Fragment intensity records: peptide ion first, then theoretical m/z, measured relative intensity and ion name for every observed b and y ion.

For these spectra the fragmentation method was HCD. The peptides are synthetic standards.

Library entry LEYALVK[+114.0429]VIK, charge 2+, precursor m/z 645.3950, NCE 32
147.1128 (150) "y1"
243.1339 (839) "b2"
260.1969 (100) "y2"
359.2653 (100) "y3"
406.1973 (220) "b3"
407.2815 (40) "y6++"
442.8000 (20) "y7++"
477.2344 (130) "b4"
524.3317 (80) "y8++"
588.8530 (10) "y9++"
590.3184 (50) "b5"
601.4032 (460) "y4"
689.3868 (90) "b6"
700.4716 (569) "y5"
813.5557 (659) "y6"
884.5928 (699) "y7"
1030.5931 (20) "b8"
1047.6561 (999) "y8"
1143.6772 (10) "b9"
1176.6987 (140) "y9"

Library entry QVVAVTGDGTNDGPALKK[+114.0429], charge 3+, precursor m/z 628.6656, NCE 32
131.0815 (40) "y1++"
228.1343 (450) "b2"
261.1557 (440) "y1"
327.2027 (190) "b3"
335.7159 (350) "y5++"
364.2267 (90) "y6++"
389.2507 (739) "y2"
398.2398 (250) "b4"
497.3082 (140) "b5"
502.3347 (370) "y3"
573.3719 (150) "y4"
643.8204 (120) "y12++"
670.4246 (699) "y5"
694.3442 (220) "y13++"
727.4461 (999) "y6"
743.8784 (110) "y14++"
770.4043 (60) "b8"
779.3970 (70) "y15++"
827.4258 (70) "b9"
842.4730 (410) "y7"
956.5160 (320) "y8"
1057.5636 (80) "y9"
1114.5851 (140) "y10"
1229.6121 (60) "y11"
1286.6335 (170) "y12"

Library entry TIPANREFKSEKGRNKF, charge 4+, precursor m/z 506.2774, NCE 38
166.0863 (100) "y1"
215.1390 (160) "b2"
294.1812 (20) "y2"
375.2245 (80) "y6++"
408.2242 (10) "y3"
439.7458 (20) "y7++"
457.2456 (20) "y11+++"
465.2456 (10) "b8++"
483.2618 (140) "y8++"
547.3093 (90) "y9++"
570.9727 (190) "y14+++"
603.3236 (999) "y15+++"
620.8435 (30) "y10++"
621.3467 (250) "y5"
685.3647 (20) "y11++"
701.3779 (20) "b12++"
749.4417 (160) "y6"
782.4155 (30) "b7"
820.4368 (50) "y13++"
855.9553 (120) "y14++"
878.4843 (80) "y7"
965.5163 (160) "y8"
1093.6113 (10) "y9"